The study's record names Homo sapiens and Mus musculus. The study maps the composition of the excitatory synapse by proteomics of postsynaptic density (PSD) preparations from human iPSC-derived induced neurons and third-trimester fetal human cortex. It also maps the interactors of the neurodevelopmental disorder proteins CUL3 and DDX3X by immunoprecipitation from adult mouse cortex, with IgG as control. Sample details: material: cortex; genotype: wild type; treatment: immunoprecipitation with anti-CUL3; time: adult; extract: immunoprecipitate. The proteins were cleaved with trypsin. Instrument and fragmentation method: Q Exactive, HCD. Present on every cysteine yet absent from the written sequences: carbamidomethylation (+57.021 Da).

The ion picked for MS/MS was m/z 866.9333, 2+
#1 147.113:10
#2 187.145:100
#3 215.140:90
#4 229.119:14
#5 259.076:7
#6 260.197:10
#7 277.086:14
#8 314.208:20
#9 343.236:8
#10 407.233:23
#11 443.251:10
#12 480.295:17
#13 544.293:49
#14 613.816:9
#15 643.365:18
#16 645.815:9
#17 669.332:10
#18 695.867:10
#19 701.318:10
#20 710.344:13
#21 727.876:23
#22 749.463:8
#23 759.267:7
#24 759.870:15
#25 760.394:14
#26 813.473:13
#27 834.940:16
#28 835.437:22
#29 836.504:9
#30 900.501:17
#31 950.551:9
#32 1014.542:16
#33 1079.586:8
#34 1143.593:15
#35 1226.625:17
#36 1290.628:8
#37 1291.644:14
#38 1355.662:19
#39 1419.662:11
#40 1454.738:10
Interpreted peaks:
147.113 → y1
187.145 → a2
215.140 → b2
229.119 → int. VE
259.076 → int. EM(+15.99)-H2O
260.197 → y2
277.086 → int. EM(+15.99)
314.208 → b3
343.236 → y3-CH4SO
407.233 → y3
443.251 → b4
480.295 → y4-CH4SO
544.293 → y4
613.816 → y11-CH4SO²⁺
643.365 → y5
645.815 → y11²⁺
701.318 → b6-H2O
727.876 → y13-CH4SO²⁺
759.870 → y13²⁺
813.473 → y7
834.940 → prec-CH4SO²⁺
835.437 → prec-CH4SO²⁺ iso1
836.504 → y8-CH4SO
900.501 → y8
950.551 → y9-CH4SO
1014.542 → y9
1079.586 → y10-CH4SO
1143.593 → y10
1226.625 → y11-CH4SO
1290.628 → y11
1355.662 → y12-CH4SO
1419.662 → y12
1454.738 → y13-CH4SO
Candidates:
- TIVEM(+15.99)ENSGLVHM(+15.99)LK - very high, 99%
Mods: oxidation on M5 and oxidation on M13
Theoretical neutral mass: 1731.8535 Da
Error: -0.9 ppm
Intensity explained: 89%
Backbone bonds with an ion: 12 of 14
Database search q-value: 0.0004
Precursor neutral mass: 1731.852 Da
Order taken from the database: T1-I2, G9-L10